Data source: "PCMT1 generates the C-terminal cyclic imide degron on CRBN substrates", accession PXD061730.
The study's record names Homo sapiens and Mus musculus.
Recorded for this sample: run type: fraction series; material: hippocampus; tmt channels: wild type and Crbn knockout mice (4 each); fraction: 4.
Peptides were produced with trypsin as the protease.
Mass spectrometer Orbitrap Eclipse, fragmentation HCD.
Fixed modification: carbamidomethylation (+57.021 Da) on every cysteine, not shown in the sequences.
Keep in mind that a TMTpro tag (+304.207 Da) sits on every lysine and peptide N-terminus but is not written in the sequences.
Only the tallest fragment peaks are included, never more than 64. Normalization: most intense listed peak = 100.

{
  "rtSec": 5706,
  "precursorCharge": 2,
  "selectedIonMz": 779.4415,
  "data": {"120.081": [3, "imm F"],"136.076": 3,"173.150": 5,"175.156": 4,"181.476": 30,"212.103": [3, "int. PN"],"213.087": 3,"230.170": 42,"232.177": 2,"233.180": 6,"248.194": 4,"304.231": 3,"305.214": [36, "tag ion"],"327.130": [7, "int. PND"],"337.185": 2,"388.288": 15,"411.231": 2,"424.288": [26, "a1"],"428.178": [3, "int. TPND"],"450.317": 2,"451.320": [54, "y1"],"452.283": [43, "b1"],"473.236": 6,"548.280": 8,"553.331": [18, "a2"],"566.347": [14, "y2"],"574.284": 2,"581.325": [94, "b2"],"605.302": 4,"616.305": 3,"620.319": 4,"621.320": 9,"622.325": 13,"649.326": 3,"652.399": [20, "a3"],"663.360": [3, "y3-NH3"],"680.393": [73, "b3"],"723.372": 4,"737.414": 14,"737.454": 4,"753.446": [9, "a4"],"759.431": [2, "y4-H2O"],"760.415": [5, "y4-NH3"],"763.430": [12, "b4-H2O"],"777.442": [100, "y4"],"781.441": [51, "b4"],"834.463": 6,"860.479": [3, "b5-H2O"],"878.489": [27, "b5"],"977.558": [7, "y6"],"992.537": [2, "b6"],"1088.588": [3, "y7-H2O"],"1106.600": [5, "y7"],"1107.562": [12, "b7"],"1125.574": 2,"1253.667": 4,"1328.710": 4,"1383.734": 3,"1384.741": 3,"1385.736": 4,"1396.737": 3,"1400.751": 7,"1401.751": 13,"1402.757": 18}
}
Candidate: FEVTPNDK 99%
Modified residues: only the fixed ones
Elemental formula: C58[13C]14H114N12[15N]4O21
Explained intensity: 71%
From protein: Diacylglycerol kinase beta (Dgkb, Q6NS52)
Measured neutral mass: 1556.868 Da